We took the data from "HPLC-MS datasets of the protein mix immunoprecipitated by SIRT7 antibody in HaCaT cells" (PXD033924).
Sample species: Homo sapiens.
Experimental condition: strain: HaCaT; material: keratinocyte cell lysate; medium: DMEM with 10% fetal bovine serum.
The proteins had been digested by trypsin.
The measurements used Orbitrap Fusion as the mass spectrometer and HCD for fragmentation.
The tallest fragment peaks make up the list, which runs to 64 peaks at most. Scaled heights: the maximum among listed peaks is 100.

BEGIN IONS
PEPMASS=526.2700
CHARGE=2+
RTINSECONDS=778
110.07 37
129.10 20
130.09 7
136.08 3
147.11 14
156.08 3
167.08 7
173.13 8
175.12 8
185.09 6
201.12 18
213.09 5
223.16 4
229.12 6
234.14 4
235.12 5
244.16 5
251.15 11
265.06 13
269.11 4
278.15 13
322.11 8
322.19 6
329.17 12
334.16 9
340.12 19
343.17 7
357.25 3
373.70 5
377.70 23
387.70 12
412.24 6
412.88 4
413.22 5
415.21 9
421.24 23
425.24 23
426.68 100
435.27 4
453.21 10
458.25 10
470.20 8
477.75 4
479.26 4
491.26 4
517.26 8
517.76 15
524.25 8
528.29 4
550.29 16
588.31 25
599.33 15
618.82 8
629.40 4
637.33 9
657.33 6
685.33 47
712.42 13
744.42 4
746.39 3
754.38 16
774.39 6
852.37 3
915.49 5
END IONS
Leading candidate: SDHLALHMK
Conf.: confident
Alternatives: none in contention
Formula: C45H74N14O13S
Explained intensity: 35%
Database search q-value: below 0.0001
Observed mass: 1050.525 Da
Order not shown by the fragments: S1-D2
Annotated peaks: 110.07 [imm. H], 129.10 [y1-H2O], 130.09 [y1-NH3], 147.11 [y1], 278.15 [y2], 322.11 [b3-H2O], 322.19 [int. HLA], 340.12 [b3], 387.70 [b7++], 415.21 [y3], 425.24 [y7++], 453.21 [b4], 517.26 [p-H2O++], 517.76 [p-NH3++], 524.25 [b5], 528.29 [y4], 599.33 [y5], 637.33 [b6], 712.42 [y6], 746.39 [a7], 774.39 [b7]